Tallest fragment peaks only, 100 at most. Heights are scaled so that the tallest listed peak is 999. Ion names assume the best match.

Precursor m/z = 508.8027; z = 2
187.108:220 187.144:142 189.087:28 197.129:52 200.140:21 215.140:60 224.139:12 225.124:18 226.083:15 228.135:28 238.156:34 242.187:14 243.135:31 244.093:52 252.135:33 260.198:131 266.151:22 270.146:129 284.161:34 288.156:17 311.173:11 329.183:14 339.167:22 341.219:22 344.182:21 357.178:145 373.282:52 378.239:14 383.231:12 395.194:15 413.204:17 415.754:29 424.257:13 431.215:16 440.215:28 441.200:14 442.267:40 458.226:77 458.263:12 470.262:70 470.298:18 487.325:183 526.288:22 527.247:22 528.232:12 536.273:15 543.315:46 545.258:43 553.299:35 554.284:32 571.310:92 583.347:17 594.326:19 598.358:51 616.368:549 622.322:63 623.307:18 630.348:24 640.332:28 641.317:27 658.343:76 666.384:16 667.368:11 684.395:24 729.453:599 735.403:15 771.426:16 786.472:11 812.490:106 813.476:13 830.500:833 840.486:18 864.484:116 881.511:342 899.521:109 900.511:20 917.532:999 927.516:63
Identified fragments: 260.198 (y2); 373.282 (y3); 487.325 (y4); 616.368 (y5); 729.453 (y6); 830.500 (y7); 415.754 (y7++); 917.532 (y8); 187.108 (b2); 288.156 (b3); 242.187 (y2-H2O); 470.298 (y4-NH3); 598.358 (y5-H2O); 812.490 (y7-H2O); 813.476 (y7-NH3); 899.521 (y8-H2O); 900.511 (y8-NH3); 270.146 (b3-H2O); 383.231 (b4-H2O); 187.144 (int. TL-CO); 189.087 (int. ST); 197.129 (int. TL-H2O); 200.140 (int. NI-CO); 215.140 (int. TL); 225.124 (int. LE-H2O); 226.083 (int. EN-H2O); 228.135 (int. NI); 243.135 (int. LE); 244.093 (int. EN); 339.167 (int. LEN-H2O); 341.219 (int. NIL); 344.182 (int. TLE); 357.178 (int. LEN); 431.215 (int. STLE); 458.226 (int. TLEN); 470.262 (int. LENI)
Matches: {"VSTLENILK": "99%"}
Modifications: none | Elemental formula: C45H81N11O15 | Monoisotopic mass: 1015.5914 Da | Precursor error: -0.5 ppm | Backbone bonds with an ion: 7 of 8 | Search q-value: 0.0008 | Source protein: Acetyl-CoA carboxylase (ACC1, Q00955) | Protein positions: 806-814 | Organism: Saccharomyces cerevisiae | Peptide ends: one end was not made by the enzyme

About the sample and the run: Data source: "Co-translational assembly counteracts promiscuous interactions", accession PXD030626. The sample analysed here came from Saccharomyces cerevisiae. Sample details: material: affinity pull-down eluate. The proteins underwent trypsin digestion. The instrument used was Orbitrap Fusion Lumos. Peaks come from MaxQuant's processed lists, in which most multiply charged fragments are given as 1+.